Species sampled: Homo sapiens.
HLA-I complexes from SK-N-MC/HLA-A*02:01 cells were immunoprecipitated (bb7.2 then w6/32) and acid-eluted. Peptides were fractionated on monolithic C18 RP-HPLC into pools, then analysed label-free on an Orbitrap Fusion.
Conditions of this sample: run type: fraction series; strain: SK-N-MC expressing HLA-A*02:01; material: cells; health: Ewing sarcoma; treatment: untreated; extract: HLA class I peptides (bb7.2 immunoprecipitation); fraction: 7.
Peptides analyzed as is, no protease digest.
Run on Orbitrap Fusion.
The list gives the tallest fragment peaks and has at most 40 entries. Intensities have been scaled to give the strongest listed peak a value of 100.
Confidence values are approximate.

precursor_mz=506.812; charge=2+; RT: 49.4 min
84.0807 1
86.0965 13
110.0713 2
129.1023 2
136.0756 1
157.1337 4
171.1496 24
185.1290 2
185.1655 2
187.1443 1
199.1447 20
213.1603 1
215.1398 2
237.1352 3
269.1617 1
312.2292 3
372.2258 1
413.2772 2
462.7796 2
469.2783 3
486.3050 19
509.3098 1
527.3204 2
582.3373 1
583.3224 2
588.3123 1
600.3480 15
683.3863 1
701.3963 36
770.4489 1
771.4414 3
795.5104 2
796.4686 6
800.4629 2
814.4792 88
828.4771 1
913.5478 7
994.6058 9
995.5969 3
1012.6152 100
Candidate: VVLTNPRTL
Assignment confidence: 0.99
Alternatives: none
Modifications: none; Protein match: Procollagen-lysine,2-oxoglutarate 5-dioxygenase 2 (PLOD2, O00469); Location: 395-403; Protein's organism: Homo sapiens
Fragment matches:
mz,ion
86.0965,immonium L/I
171.1496,a2
185.1655,int VL-CO
199.1447,b2
213.1603,int VL
215.1398,y2-H2O
312.2292,b3
372.2258,y3-NH3
413.2772,b4
469.2783,y4-NH3
486.3050,y4
509.3098,b5-H2O
527.3204,b5
582.3373,y5-H2O
583.3224,y5-NH3
600.3480,y5
683.3863,y6-H2O
701.3963,y6
796.4686,y7-H2O
814.4792,y7
913.5478,y8
1012.6152,precursor